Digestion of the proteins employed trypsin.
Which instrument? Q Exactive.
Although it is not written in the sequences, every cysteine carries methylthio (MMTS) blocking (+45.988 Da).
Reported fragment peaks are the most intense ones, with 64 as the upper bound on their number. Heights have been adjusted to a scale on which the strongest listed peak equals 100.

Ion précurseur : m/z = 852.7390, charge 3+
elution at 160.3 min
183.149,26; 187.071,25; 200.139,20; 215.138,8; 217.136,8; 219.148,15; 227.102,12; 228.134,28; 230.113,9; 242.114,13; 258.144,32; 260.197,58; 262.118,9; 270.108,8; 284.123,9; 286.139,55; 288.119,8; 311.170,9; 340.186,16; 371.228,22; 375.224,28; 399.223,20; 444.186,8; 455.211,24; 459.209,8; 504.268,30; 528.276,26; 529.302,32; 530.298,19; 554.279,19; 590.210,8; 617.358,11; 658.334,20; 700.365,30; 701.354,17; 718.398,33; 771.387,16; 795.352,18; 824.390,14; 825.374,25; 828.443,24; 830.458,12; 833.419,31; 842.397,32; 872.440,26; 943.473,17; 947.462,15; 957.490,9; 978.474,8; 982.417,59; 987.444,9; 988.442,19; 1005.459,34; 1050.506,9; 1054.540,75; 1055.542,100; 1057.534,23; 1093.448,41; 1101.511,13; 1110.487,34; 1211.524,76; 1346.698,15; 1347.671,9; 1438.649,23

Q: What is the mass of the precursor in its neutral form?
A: The expression (m/z − 1.00728) × 3 evaluates to 2555.195 Da.

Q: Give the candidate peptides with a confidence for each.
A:
* N[+0.9840]GLLSNNQYINLTQCDTLEDLK (prob. 95%)

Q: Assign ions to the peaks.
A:
m/z 200.14: int IN-CO
m/z 215.14: int LT
m/z 228.13: int IN
m/z 230.11: int TQ
m/z 258.14: a3+
m/z 260.20: y2+
m/z 286.14: b3+
m/z 371.23: a4+
m/z 375.22: y3+
m/z 399.22: b4+
m/z 444.19: int SNNQ
m/z 459.21: int DTLE
m/z 504.27: y4+
m/z 617.36: y5+
m/z 718.40: y6+
m/z 824.39: b8-H2O+
m/z 825.37: b8-NH3+
m/z 833.42: y7+
m/z 842.40: b8+
m/z 982.42: y8+
m/z 987.44: b9-H2O+
m/z 988.44: b9-NH3+
m/z 1005.46: b9+
m/z 1093.45: y9-NH3+
m/z 1101.51: b10-NH3+
m/z 1110.49: y9+
m/z 1211.52: y10+
m/z 1438.65: y12+

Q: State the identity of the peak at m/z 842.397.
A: m/z 842.397 is labelled b8+, which refers to the first 8 residues (NGLLSNNQ), charge 1+.